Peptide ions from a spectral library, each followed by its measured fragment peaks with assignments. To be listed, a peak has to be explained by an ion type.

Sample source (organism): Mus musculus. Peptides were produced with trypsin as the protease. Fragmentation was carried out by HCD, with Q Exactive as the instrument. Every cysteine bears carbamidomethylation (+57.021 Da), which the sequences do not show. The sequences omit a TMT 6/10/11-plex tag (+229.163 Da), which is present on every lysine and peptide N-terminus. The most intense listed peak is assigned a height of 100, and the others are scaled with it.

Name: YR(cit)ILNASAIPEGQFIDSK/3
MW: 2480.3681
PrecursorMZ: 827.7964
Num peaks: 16
102.055 12 E immonium
120.081 24 F immonium
136.076 16 Y immonium
230.170 100 whole tag
376.276 94 y1
445.768 10 b5++
463.308 49 y2
472.774 24 b6-NH3++
481.288 18 b6++
578.335 22 y3
625.334 26 y9++
625.837 29 y9++ isotope
646.377 25 b3-NH3
663.402 37 b3
776.486 13 b4
838.490 8 y5
Confidence: 0.85

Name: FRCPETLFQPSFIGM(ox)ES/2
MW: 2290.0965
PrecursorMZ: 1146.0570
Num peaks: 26
101.072 10 Q immonium
120.081 100 F immonium
217.082 39 y2-H2O
230.171 46 whole tag
235.093 9 y2
314.150 38 internal PSF-H2O
332.161 24 internal PSF
334.107 13 internal GM(ox)E
375.151 10 y4-CH4SO
377.239 13 b1
516.315 11 b2-NH3
533.341 18 b2
640.837 40 b8++
676.346 15 b3-NH3
704.867 86 b9++
787.905 14 b11-H2O++
788.404 15 b11-H2O++ isotope
796.909 31 b11++
919.468 15 b5
1003.488 10 b6-NH3
1105.600 10 a7
1133.598 12 b7
1252.671 16 a8
1280.671 21 b8
1380.733 23 a9
1408.725 26 b9
Confidence: 0.99

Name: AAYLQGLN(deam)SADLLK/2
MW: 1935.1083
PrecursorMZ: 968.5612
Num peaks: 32
136.076 5 Y immonium
230.170 100 whole tag
273.213 20 a1
299.171 2 internal LQG
301.207 47 b1
344.250 18 a2
359.251 3 y1-NH3
372.245 59 b2
376.276 65 y1
389.130 2 internal N(deam)SAD
489.360 17 y2
507.313 19 a3
535.308 61 b3
602.444 42 y3
620.397 8 a4
648.392 32 b4
717.471 7 y4
748.457 3 a5
776.451 18 b5
788.507 4 y5
833.472 18 b6
857.527 2 y6-H2O
875.540 36 y6
918.561 5 a7
946.557 7 b7
959.565 3 p-H2O++
973.543 3 y7-NH3
990.566 15 y7
1061.583 13 b8
1160.673 6 y9
1271.707 3 y10-NH3
1334.680 4 b11
Confidence: 0.99

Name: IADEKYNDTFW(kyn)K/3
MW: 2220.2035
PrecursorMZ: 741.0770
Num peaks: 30
120.081 3 F immonium
136.076 2 Y immonium
230.170 100 whole tag
315.260 15 a1
343.254 15 b1
376.276 21 y1
414.292 7 b2
487.310 2 internal EK
508.314 4 b5++
529.319 33 b3
549.324 10 y2-NH3
566.350 10 y2
589.847 3 b6++
646.866 4 b7++
658.362 6 b4
704.380 21 b8++
713.421 6 y3
735.406 2 p-NH3+++
735.738 3 p-NH3+++ isotope
750.399 2 internal KYND
754.905 2 b9++
814.466 19 y4
846.954 6 y9++
923.474 2 b11++
929.491 3 y5
939.985 5 y11++
1043.536 4 y6
1206.601 2 y7
1207.600 3 y7 isotope
1407.745 3 b8
Confidence: 0.90